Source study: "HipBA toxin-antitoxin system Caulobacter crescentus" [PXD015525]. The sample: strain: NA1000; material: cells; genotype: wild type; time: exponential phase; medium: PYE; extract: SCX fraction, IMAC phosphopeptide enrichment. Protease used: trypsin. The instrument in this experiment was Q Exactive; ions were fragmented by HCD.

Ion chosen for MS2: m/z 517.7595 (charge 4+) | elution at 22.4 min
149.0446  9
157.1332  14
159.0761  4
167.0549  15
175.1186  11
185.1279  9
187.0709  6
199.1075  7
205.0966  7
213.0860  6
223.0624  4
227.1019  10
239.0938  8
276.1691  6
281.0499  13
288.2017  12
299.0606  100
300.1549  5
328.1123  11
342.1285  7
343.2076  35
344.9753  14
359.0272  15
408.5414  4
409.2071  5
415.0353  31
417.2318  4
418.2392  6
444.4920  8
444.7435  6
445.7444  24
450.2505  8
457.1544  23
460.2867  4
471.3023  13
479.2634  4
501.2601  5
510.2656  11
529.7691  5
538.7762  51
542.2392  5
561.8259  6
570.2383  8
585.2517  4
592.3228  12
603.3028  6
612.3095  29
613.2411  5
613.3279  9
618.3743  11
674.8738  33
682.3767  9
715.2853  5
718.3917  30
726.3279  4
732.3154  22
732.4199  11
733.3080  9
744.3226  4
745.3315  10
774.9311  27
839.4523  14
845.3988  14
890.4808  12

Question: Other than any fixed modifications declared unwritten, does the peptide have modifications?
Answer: None to report.

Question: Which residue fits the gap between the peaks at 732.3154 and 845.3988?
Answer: Spacing 113.0834 -> leucine or isoleucine (L/I), residue mass 113.0841.

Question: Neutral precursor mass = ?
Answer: Evaluating 4 × (m/z − 1.00728) gives 2067.009 Da.

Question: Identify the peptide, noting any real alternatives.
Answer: FKPDDEIFGEGTNFKPAR 99%

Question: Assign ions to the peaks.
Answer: 175.1186 = y1, 343.2076 = y3, 471.3023 = y4, 618.3743 = y5, 732.4199 = y6, 417.2318 = y7^2, 890.4808 = y8, 445.7444 = y8^2, 510.2656 = y9^2, 538.7762 = y10^2, 612.3095 = y11^2, 408.5414 = y11^3, 276.1691 = b2, 732.3154 = b6, 845.3988 = b7, 501.2601 = y9-H2O^2, 529.7691 = y10-H2O^2, 603.3028 = y11-H2O^2, 715.2853 = b6-NH3, 328.1123 = PDD internal, 457.1544 = PDDE internal, 570.2383 = PDDEI internal